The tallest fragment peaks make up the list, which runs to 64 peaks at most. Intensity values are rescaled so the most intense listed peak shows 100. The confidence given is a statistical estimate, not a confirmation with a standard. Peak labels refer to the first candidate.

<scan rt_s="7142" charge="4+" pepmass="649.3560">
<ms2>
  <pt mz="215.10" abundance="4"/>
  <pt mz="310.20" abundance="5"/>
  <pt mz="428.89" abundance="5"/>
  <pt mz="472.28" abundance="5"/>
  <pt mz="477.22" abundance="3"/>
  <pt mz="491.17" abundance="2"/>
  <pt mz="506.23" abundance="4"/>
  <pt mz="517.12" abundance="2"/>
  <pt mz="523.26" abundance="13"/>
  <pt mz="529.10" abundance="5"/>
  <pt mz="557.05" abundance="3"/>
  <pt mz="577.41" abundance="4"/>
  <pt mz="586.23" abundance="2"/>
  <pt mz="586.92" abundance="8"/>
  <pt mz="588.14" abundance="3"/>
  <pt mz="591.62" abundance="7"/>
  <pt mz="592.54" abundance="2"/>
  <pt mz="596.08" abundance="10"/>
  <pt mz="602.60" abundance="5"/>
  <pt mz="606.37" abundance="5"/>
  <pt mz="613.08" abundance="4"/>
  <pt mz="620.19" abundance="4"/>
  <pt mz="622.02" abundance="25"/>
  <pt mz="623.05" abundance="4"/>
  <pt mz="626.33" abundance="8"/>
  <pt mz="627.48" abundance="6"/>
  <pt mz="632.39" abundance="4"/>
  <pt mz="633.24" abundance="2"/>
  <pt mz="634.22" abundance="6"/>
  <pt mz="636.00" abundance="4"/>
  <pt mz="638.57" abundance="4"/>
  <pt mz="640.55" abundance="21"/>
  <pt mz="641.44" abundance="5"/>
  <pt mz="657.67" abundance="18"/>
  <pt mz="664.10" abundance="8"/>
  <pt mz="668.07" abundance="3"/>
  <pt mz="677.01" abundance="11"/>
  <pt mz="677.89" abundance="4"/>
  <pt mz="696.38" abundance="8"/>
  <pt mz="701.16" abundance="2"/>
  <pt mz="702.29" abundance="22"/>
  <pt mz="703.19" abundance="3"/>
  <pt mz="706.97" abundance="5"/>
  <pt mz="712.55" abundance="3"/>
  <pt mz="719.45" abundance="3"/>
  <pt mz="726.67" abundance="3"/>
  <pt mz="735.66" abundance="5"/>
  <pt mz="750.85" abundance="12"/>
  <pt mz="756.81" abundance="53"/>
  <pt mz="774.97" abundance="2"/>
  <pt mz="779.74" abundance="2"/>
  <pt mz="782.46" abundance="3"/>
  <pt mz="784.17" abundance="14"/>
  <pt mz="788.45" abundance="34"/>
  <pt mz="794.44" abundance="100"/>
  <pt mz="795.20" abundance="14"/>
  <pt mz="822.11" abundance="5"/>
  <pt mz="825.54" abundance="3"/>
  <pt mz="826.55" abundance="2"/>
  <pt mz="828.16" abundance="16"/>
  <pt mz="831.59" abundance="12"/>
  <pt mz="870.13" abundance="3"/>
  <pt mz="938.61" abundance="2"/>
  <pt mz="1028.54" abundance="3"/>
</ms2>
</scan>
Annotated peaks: 477.22: y2 +TK(+229.16); 622.02: y9^2; 784.17: y13^2; 523.26: y13^3; 756.81: y19^3; 794.44: y20^3 +L; 828.16: y21^3 +T; 215.10: b2 +LT; 491.17: b4 +LY; 1028.54: b9; 677.01: b13^2; 712.55: b14^2 +A; 870.13: b17^2 +DLS; 310.20: b3-H2O; 696.38: y18-H2O^3 or y18-NH3^3; 702.29: y18^3 or y4-NH3; 788.45: y20-H2O^3 or y20-NH3^3
Putative peptide: LTLYDIAHTPGVAADLSHIETK(+229.16) (0.99)
Elemental formula: C114[13C]4H189N28[15N]O36 | Calculated mass: 2593.3955 Da | Error: -0.2 ppm | Intensity explained: 55% | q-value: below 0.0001 | Protein match: Malate dehydrogenase, mitochondrial (MDH2, P40926) | Organism: Homo sapiens

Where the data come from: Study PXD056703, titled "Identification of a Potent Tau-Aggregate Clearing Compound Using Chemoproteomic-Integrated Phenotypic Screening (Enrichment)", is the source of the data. Sample: Homo sapiens. Sample details: strain: SH-SY5Y; material: cell lysate; extract: streptavidin enrichment of probe-labelled proteins. Digestion protease: trypsin. The fragmentation method was CID, and the measurements were made on Orbitrap Fusion Lumos. Fragments were measured at unit resolution, so match them within 0.5 m/z.